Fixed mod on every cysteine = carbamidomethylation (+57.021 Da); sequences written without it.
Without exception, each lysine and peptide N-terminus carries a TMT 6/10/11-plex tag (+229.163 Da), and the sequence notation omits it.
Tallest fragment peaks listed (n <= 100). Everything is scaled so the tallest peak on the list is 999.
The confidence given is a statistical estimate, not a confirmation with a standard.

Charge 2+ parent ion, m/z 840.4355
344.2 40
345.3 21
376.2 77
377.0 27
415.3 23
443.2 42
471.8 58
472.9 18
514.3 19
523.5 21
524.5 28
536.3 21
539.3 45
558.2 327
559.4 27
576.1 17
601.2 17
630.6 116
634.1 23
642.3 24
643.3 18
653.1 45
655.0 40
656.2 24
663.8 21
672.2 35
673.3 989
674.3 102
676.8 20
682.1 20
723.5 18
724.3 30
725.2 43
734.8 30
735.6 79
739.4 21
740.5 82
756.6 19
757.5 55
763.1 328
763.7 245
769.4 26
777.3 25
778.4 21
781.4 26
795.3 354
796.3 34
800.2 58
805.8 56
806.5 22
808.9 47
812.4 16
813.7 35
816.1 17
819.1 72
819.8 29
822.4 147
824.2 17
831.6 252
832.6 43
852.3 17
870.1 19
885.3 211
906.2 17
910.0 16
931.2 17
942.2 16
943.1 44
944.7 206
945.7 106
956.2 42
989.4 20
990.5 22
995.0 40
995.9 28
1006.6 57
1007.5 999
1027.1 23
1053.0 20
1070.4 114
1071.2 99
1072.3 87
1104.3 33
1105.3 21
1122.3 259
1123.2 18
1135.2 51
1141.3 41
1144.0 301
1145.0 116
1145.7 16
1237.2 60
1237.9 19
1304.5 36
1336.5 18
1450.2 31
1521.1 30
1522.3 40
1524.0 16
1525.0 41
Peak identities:
376.2	y1+ +K
539.3	y2+ +Y
724.3	y4+ +AN
795.3	y5+ +A
1007.5	y7+ +PD
344.2	b1+ +N
443.2	b2+ +V
558.2	b3+ +D
673.3	b4+ +D
885.3	b6+ +PD
956.2	b7+ +A
1304.5	b10+ +ANY
777.3	y5-H2O+
989.4	y7-H2O+
990.5	y7-NH3+
415.3	a2+
831.6	precursor-H2O++
377.0	y1+ isotope
559.4	b3+ isotope
674.3	b4+ isotope
796.3	y5+ isotope
Putative peptide: NVDDPDAANYK - 0.99
Calculated mass: 1678.8568 Da | Precursor error: -0.2 ppm | Explained intensity: 47% | Cleavages seen: 8 of 10 | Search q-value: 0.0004 | Source protein: Inorganic pyrophosphatase (Ppa1, Q9D819) | Residues: 160-170 | Organism: Mus musculus | Precursor neutral mass: 1678.856 Da | Residues the ladder does not order: P5-D6, A8-N9

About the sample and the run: The sample analysed here came from Mus musculus. Digestion: trypsin. Peptides were fragmented with CID and the spectra were recorded on Orbitrap Fusion Lumos. Fragment m/z values are accurate only to about 0.5.